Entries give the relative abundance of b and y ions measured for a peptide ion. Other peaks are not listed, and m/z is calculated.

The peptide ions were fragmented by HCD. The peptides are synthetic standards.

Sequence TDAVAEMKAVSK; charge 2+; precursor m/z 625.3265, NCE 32
147.113 10 y1
217.082 65 b2
234.145 21 y2
288.119 100 b3
333.213 5 y3
387.187 15 b4
396.718 1 y7++
404.250 12 y4
432.236 11 y8++
458.225 4 b5
459.223 1 b9++
481.771 11 y9++
517.289 30 y10++
532.345 9 y5
574.803 9 y11++
587.267 4 b6
663.386 17 y6
718.308 2 b7
792.428 27 y7
863.466 80 y8
917.440 6 b9
962.534 18 y9
1016.508 5 b10
1033.571 12 y10
1103.540 1 b11
1148.598 1 y11

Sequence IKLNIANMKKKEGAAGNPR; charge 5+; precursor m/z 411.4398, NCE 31
136.589 23 y2++
175.119 37 y1
193.611 1 y3++
235.160 1 b4++
242.186 10 b2
257.640 1 y5++
272.172 100 y2
291.702 1 b5++
355.270 3 b3
386.215 10 y3
429.571 2 y12+++
443.236 33 y4
450.238 5 y9++
467.586 6 y13+++
469.313 11 b4
491.265 18 y14+++
514.273 29 y5
514.286 29 y10++
528.959 5 y15+++
537.652 1 b15+++
556.659 3 b16+++
566.974 7 y16+++
578.333 9 y11++
582.397 3 b5
604.668 6 y17+++
642.332 12 y7
643.854 6 y12++
700.875 5 y13++
736.394 8 y14++
770.456 3 b14++
771.374 6 y8
792.936 2 y15++
899.469 4 y9
1027.564 1 y10

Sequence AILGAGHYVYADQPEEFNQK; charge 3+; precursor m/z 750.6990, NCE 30
147.113 8 y1
185.128 41 b2
275.171 5 y2
298.213 7 b3
355.234 3 b4
389.214 17 y3
392.211 2 b8++
441.745 3 b9++
446.214 57 y7++
510.243 1 y8++
523.277 2 b10++
536.283 17 y4
616.309 5 b12++
620.352 8 b7
665.325 19 y5
684.807 2 y11++
783.415 18 b8
794.368 14 y6
882.483 32 b9
891.421 100 y7
931.441 9 b17++
976.942 5 y17++
988.463 5 b18++
1019.479 4 y8
1033.484 8 y18++
1045.547 18 b10
1116.584 10 b11
1134.506 7 y9
1205.543 3 y10
1231.611 14 b12
1359.669 9 b13
1368.607 4 y11

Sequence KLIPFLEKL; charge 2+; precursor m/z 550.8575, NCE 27
132.102 4 y1
242.186 9 b2
260.197 15 y2
355.270 46 b3
373.726 2 y6++
389.239 6 y3
430.268 2 y7++
452.323 1 b4
485.310 1 b8++
502.324 5 y4
599.392 4 b5
649.392 4 y5
712.476 9 b6
746.445 100 y6
841.518 25 b7
859.529 36 y7
969.613 5 b8
972.613 19 y8

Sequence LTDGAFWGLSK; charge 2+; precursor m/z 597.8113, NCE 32
147.113 69 y1
215.139 69 b2
234.145 21 y2
347.229 12 y3
404.250 42 y4
590.330 39 y5
737.398 36 y6
808.435 10 y7
865.457 38 y8
980.484 100 y9
1081.531 51 y10

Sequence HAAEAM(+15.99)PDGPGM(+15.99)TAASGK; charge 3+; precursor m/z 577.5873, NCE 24
204.134 10 y2
291.166 16 y3
314.131 25 b6++
418.203 18 y9++
446.713 20 y10++
480.220 43 b5
552.753 90 y12++
627.255 100 b6
835.398 17 y9
892.419 28 y10
896.357 15 b9
1104.499 18 y12

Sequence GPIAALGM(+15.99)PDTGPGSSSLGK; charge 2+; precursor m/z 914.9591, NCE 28
147.113 5 y1
155.081 17 b2
204.134 14 y2
268.166 18 b3
317.218 4 y3
339.203 20 b4
404.250 6 y4
410.240 36 b5
491.282 5 y5
523.324 22 b6
580.345 12 b7
635.336 42 y7
710.343 8 y15++
727.381 28 b8
732.389 11 y8
745.861 6 y16++
781.380 10 y17++
789.410 15 y9
890.458 37 y10
939.460 4 b10
1040.508 5 b11
1102.537 100 y12
1249.573 13 y13
1306.594 47 y14
1419.678 18 y15
1490.716 10 y16
1561.753 5 y17